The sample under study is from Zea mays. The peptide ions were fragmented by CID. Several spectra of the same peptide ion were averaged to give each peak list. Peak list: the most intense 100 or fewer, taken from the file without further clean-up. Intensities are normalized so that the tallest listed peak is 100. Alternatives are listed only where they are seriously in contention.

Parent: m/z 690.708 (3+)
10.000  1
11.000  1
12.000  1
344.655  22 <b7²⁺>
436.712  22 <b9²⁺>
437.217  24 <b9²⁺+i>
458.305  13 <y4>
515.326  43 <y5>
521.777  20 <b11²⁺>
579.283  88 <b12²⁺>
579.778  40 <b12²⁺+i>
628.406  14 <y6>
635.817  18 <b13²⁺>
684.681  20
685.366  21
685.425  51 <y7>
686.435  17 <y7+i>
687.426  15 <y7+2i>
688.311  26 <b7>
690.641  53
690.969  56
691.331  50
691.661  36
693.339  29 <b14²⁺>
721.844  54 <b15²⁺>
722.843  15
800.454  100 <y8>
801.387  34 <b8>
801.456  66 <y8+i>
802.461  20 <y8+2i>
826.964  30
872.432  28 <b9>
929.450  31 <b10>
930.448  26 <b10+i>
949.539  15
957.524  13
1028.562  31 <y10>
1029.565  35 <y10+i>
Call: AVHHAGDLAGLDLDGLGLGLR
Reliability: confident, 99%
Calculated monoisotopic mass: 2069.1018 Da
Matched intensity: 74%